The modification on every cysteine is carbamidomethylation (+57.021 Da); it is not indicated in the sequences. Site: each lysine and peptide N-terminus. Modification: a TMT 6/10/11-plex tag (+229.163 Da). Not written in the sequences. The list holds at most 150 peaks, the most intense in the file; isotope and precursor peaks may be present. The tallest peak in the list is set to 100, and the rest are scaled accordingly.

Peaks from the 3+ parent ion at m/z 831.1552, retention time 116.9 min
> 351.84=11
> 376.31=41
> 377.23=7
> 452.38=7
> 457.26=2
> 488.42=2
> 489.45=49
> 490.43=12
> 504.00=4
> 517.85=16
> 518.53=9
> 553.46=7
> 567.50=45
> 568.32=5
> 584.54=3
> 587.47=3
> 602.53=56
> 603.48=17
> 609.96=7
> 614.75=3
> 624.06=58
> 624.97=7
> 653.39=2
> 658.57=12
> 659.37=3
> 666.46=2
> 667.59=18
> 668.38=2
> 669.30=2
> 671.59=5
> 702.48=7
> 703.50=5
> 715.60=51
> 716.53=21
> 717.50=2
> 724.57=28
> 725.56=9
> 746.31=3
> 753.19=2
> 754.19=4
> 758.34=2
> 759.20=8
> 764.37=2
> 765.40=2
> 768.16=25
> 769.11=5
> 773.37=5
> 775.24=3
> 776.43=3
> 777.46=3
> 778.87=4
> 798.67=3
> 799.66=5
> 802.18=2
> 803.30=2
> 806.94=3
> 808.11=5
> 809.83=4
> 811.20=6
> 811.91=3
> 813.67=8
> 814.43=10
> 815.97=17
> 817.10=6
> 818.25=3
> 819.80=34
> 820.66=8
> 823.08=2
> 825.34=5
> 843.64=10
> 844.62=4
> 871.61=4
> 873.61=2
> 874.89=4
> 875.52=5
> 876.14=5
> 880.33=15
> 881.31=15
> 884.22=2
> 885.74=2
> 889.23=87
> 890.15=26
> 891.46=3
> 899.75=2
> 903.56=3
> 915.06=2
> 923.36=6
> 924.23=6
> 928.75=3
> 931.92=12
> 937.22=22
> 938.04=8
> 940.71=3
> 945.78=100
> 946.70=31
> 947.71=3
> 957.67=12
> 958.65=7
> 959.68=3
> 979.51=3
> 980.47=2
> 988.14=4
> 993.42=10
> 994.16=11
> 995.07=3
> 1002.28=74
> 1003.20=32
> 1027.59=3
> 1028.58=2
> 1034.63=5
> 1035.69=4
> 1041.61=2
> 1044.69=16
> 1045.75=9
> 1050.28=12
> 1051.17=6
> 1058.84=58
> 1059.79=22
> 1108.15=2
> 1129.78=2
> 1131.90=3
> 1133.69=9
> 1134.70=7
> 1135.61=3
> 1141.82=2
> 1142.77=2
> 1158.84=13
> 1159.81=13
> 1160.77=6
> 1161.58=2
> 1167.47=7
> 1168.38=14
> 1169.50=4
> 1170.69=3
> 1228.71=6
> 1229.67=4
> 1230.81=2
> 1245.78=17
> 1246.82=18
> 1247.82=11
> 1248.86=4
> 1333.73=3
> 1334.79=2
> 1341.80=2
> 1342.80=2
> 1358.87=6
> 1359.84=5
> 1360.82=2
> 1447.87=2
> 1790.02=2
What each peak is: 376.31 [y1+], 489.45 [y2+], 602.53 [y3+], 715.60 [y4+], 843.64 [y5+], 957.67 [y6+], 1044.69 [y7+], 1158.84 [y8+], 1245.78 [y9+], 1358.87 [y10+], 1790.02 [y14+], 587.47 [b1+], 702.48 [b2+], 351.84 [b2++], 903.56 [b4+], 1034.63 [b5+], 517.85 [b5++], 1133.69 [b6+], 567.50 [b6++], 1246.82 [b7+], 1333.73 [b8+], 667.59 [b8++], 1447.87 [b9+], 724.57 [b9++], 768.16 [b10++], 889.23 [b12++], 945.78 [b13++], 1002.28 [b14++], 1058.84 [b15++], 584.54 [y3-H2O+], 940.71 [y6-NH3+], 658.57 [b8-H2O++], 759.20 [b10-H2O++], 815.97 [b11-H2O++], 377.23 [y1+ isotope], 490.43 [y2+ isotope], 603.48 [y3+ isotope], 716.53 [y4+ isotope], 844.62 [y5+ isotope], 958.65 [y6+ isotope], 1035.69 [b5+ isotope], 1045.75 [y7+ isotope], 1134.70 [b6+ isotope], 1247.82 [b7+ isotope], 1334.79 [b8+ isotope], 1359.84 [y10+ isotope]
Peptide call: KDSNMVLSNSNQLLLK (99%)
Elemental formula: C100[13C]12H194N25[15N]3O32S
Error: -0.4 ppm
Backbone bonds with an ion: 14 of 15
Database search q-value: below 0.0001
Protein: Kin of IRRE-like protein 1 (KIRREL1, Q96J84)
Organism: Homo sapiens
Neutral mass: 2490.444 Da
Order not shown by the fragments: S3-N4

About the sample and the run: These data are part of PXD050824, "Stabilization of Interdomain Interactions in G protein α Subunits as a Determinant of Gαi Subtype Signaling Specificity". Origin (species): Homo sapiens. The proteins were cleaved with trypsin. The spectra come from Orbitrap Fusion, and fragmentation was by CID. Fragment tolerance: 0.5 m/z.